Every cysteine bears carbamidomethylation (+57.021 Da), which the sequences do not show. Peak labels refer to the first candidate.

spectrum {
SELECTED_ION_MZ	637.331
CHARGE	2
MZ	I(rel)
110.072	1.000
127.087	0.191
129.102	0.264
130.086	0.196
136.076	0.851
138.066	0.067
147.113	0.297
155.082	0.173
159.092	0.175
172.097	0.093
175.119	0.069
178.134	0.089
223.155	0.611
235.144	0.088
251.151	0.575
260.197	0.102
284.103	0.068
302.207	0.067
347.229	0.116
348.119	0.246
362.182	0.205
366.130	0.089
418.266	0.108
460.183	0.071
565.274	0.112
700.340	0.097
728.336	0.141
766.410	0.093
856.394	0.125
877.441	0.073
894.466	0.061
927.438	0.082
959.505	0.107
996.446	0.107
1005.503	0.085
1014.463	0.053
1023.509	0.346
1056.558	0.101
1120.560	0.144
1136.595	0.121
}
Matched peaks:
110.07: Imm-H
129.10: y1-H2O
130.09: y1-NH3
136.08: Imm-Y
147.11: y1
223.16: a2
251.15: b2
260.20: y2
347.23: y3
362.18: b3-H2O
418.27: y4
565.27: b5
700.34: a6
728.34: b6
766.41: y7
856.39: b7
877.44: y8-NH3
894.47: y8
927.44: b8
996.45: b9-H2O
1005.50: y9-H2O
1014.46: b9
1023.51: y9
1136.60: y10
Proposed sequence: HLEQGYQASLK (confidence 99%)
Elemental formula: C56H88N16O18 | Share of listed intensity explained: 76% | Backbone bonds with an ion: 10 of 10 | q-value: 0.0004 | Residues whose order the peaks leave open: none

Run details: Species in the dataset: Spodoptera frugiperda and Trichoplusia ni. Experimental condition: strain: Sf21; material: cells; extract: tryptic peptides, high pH reversed-phase prefractionated; method: MaxQuant Andromeda peak list, HCD FTMS. Protease for the digest: trypsin. Processing: isotope clusters collapsed and converted to charge 1; other peaks left as measured.